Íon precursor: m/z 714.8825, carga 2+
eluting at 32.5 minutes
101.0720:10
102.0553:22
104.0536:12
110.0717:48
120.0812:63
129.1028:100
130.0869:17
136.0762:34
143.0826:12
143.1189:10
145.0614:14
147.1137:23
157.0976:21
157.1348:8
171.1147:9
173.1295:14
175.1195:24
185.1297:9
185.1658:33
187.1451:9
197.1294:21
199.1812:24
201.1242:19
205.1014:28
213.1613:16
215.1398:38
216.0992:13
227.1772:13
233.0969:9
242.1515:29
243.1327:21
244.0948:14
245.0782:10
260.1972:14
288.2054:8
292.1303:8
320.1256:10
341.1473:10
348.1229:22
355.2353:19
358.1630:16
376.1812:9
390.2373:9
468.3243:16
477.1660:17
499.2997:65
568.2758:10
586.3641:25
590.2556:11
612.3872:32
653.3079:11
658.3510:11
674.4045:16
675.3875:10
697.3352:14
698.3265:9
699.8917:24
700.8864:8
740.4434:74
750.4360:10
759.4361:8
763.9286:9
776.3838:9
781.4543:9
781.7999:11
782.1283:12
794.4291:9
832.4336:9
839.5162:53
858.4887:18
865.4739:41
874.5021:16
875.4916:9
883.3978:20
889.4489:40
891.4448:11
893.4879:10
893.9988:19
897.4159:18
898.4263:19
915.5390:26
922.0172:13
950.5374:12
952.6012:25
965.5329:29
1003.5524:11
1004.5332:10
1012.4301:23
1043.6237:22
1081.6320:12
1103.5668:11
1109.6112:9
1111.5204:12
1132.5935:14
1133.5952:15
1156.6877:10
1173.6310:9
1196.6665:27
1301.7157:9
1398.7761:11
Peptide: TMDELVQLPGVAR - 99%
Calculated monoisotopic mass: 1427.7442 Da
Precursor error: +4.3 ppm
Explained intensity: 25%
Bonds covered: 8 of 12
Protein match: Endonuclease III (nth, Q72DD9)
Location: 111-123
Measured neutral mass: 1427.750 Da
Stretches of unproven order: T1-M2, P9-A12
Annotated peaks: 101.0720 is immonium Q, 102.0553 is immonium E, 104.0536 is immonium M, 175.1195 is y1, 205.1014 is a2, 233.0969 is b2, 320.1256 is a3, 348.1229 is b3, 358.1630 is internal-DEL, 477.1660 is b4, 499.2997 is y5, 590.2556 is b5, 612.3872 is y6, 740.4434 is y7, 839.5162 is y8, 952.6012 is y9, 1081.6320 is y10, 1196.6665 is y11
Probable co-eluting peptide: AAVILISDGEANVGMDPVTAAK/3 at m/z 714.71, with 143.0826 is b2, 147.1137 is y1, 242.1515 is b3, 355.2353 is b4, 390.2373 is y4, 889.4489 is y9

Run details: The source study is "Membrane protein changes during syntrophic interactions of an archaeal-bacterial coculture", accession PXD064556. Species in the dataset: Nitratidesulfovibrio vulgaris str. Hildenborough and Methanococcus maripaludis S2. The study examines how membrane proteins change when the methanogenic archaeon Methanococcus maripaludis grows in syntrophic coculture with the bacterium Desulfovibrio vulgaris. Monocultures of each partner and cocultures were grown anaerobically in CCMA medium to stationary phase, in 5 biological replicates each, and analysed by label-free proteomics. Cleavage enzyme: trypsin. Fragmentation by HCD; spectra measured on Orbitrap Exploris 480.